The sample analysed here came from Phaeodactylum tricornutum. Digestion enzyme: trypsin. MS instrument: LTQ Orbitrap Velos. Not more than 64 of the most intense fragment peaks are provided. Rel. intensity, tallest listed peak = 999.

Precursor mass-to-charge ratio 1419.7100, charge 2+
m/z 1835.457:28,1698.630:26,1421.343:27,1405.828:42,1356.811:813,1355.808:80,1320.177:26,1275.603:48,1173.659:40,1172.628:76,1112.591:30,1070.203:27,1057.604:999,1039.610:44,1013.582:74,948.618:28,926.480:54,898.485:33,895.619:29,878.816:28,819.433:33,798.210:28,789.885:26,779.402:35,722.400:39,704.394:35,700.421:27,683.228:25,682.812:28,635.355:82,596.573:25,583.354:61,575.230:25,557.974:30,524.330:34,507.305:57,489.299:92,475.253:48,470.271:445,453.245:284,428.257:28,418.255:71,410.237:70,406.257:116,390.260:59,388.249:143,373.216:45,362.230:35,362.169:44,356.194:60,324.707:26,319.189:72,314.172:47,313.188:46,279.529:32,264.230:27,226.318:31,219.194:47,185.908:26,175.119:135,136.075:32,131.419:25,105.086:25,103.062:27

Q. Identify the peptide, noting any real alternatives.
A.
- [iTRAQ8plex]-TTQSGFEGYYLDDPYTILPPTR | 99%

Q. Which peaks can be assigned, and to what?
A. imm(Y) at 136.08 | y1 at 175.12 | y3-NH3 at 356.19 | int(PYT) at 362.17 | y3 at 373.22 | b1 at 406.26 | y4-NH3 at 453.25 | y4 at 470.27 | int(PYTI) at 475.25 | b2-H2O at 489.30 | b2 at 507.31 | y5 at 583.35 | b3 at 635.36 | b4-H2O at 704.39 | b4 at 722.40 | a6 at 898.49 | b6 at 926.48 | y9-H2O at 1039.61 | y9 at 1057.60 | y10 at 1172.63 | b9 at 1275.60

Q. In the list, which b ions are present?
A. b1, b2, b3, b4, b6 and b9.

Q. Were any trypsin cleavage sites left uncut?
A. Missed cleavages: none.

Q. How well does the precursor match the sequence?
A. Computed m/z 1419.7106, giving -0.4 ppm error.

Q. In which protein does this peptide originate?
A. factor independent urate hydroxylase (PTTT1_LOCUS41834, A0A8J9X6U4), residues 106 to 127.